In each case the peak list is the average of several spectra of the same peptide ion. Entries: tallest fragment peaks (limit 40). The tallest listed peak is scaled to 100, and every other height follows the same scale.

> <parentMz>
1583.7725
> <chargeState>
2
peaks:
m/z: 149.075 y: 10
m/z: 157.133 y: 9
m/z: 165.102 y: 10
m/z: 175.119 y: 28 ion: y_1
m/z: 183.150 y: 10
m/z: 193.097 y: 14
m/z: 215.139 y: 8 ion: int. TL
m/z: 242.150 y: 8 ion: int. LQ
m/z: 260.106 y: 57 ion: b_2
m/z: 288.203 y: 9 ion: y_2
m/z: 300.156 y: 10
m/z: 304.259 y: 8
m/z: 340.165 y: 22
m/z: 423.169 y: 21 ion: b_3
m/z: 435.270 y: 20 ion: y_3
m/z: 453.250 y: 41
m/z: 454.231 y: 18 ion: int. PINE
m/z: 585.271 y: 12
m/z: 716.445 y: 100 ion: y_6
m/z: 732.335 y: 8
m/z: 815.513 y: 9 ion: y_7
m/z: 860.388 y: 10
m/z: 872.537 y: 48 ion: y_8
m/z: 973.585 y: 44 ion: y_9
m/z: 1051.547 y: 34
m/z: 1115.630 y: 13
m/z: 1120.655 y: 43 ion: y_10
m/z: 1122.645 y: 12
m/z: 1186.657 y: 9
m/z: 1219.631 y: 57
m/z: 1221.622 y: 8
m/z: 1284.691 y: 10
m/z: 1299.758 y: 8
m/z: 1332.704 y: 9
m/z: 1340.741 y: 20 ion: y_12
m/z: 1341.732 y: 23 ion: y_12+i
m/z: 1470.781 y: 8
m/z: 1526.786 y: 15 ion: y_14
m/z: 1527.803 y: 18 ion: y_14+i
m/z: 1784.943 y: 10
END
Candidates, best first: {"MQYPINEM[Oxidation]FQTLQGEGYFTGVPAIFIR": "90%"}
Modifications: oxidation on M8; Formula: C146H216N34O41S2; Explained intensity: 59%; Bond coverage: 12 of 26; Organism: Escherichia coli; Stretches of unproven order: M1-Q2, P4-Q13, G14-E15, G16-Y17, P22-I24

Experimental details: Source organism: Escherichia coli. Fragmentation type: HCD.